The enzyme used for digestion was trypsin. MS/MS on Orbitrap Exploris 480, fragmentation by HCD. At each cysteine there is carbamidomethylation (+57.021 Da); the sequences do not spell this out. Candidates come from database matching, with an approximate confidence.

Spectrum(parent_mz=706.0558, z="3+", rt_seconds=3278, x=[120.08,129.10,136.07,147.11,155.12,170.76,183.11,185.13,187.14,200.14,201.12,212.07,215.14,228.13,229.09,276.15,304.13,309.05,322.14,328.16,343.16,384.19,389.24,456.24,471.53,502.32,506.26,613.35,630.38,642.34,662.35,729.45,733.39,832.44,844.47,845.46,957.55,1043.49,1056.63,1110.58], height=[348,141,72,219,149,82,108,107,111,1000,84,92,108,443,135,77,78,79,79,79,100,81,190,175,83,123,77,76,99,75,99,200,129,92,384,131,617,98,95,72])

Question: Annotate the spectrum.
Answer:
147.11 y1
389.24 y3
502.32 y4
630.38 y5
729.45 y6
844.47 y7
957.55 y8
1056.63 y9
228.13 b2
662.35 b6
733.39 b7
832.44 b8
129.10 y1-H2O
613.35 y5-NH3
384.19 b4-H2O
200.14 a2
183.11 IS-H2O internal
185.13 LA internal
201.12 IS internal
229.09 NN internal
304.13 SSF-H2O internal
322.14 SSF internal
328.16 VNN internal
343.16 DVQ internal
456.24 IDVQ internal
120.08 Imm-F

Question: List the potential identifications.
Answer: {"NISSFLAVNNVIDVQILEK": 0.99}